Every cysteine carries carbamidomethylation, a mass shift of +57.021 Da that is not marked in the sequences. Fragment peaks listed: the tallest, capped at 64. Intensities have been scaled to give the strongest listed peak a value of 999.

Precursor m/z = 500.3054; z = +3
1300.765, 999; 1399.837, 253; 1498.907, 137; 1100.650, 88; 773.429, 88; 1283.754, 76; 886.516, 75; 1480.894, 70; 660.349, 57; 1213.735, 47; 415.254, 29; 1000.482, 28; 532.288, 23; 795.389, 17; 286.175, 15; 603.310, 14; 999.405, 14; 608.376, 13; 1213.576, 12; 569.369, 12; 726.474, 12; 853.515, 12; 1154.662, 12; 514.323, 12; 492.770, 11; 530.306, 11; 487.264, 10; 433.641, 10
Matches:
  VVSLK(+86.04)LLQTHFK [0.90]
Chemical formula: C71H119N17O18 | Calculated mass: 1497.8919 Da | Intensity explained: 89% | Cleavages seen: 8 of 11 | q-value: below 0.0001 | Protein match: SEC23-interacting protein (Sec23ip, Q6NZC7) | Residues: 469-480 | Protein's organism: Mus musculus
Annotated peaks: 286.175 (b_3), 415.254 (internal-SLK(+86.04)), 514.323 (internal-VSLK(+86.04)), 532.288 (y_4), 569.369 (internal-K(+86.04)LLQ), 660.349 (y_5), 726.474 (b_6), 773.429 (y_6), 886.516 (y_7), 1100.650 (y_8), 1213.735 (y_9), 1283.754 (y_10-17), 1300.765 (y_10), 1399.837 (y_11), 1498.907 (parent)

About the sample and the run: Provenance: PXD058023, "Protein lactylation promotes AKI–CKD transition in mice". The sample was prepared from Mus musculus. Proteins were digested with trypsin. The instrument used was timsTOF Pro. Fragments with a clear isotope pattern were recalculated as singly charged ions.